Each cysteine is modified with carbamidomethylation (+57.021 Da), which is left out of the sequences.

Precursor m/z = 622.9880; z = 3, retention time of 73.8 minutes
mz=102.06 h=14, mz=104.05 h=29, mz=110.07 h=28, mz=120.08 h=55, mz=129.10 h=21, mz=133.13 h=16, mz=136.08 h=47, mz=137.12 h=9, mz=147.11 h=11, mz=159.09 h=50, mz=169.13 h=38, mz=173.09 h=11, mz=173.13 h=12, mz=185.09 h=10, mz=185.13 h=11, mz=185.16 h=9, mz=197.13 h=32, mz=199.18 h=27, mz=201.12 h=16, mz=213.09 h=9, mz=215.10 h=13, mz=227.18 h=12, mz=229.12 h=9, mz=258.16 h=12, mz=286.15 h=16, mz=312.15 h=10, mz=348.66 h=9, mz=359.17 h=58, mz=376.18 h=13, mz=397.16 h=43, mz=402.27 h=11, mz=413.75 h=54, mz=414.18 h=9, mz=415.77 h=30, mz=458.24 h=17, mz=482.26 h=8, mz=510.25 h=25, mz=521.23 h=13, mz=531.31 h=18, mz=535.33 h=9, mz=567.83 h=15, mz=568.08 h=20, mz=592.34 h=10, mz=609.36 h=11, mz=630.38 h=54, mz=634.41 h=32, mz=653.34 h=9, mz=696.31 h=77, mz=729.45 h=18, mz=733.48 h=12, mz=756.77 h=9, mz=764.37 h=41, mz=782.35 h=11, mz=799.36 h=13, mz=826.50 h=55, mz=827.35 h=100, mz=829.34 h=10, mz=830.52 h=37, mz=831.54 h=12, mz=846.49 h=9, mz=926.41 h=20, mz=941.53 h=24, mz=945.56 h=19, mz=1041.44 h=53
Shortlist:
1. CVHIGEMVDPVVELAAK | secure
Elemental formula: C81H135N21O25S2
Intensity explained: 57%
Neutral mass: 1865.942 Da
Annotation:
| m/z | ion |
|---|---|
| 102.06 | imm(E) |
| 104.05 | imm(M) |
| 110.07 | imm(H) |
| 129.10 | y(1)-H2O |
| 147.11 | y(1) |
| 169.13 | PV-CO internal |
| 185.09 | DP-CO internal |
| 185.13 | LA internal |
| 197.13 | PV internal |
| 201.12 | y(2)-NH3 |
| 213.09 | DP internal |
| 215.10 | VD internal |
| 229.12 | VE internal |
| 312.15 | VDP internal |
| 348.66 | b(6)++ |
| 397.16 | b(3) |
| 402.27 | y(4) |
| 413.75 | y(8)++ |
| 414.18 | b(7)++ |
| 482.26 | a(4) |
| 510.25 | b(4) |
| 521.23 | b(9)++ |
| 531.31 | y(5) |
| 609.36 | PVVELA internal |
| 630.38 | y(6) |
| 696.31 | b(6) |
| 729.45 | y(7) |
| 799.36 | a(7) |
| 826.50 | y(8) |
| 827.35 | b(7) |
| 926.41 | b(8) |
| 941.53 | y(9) |
| 1041.44 | b(9) |

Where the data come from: Sample organism: Homo sapiens. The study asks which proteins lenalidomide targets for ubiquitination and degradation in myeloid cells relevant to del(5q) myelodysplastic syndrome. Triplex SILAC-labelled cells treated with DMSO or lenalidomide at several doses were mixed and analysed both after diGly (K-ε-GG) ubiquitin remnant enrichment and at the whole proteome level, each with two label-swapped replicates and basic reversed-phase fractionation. Digestion protease: trypsin. The fragmentation method was HCD.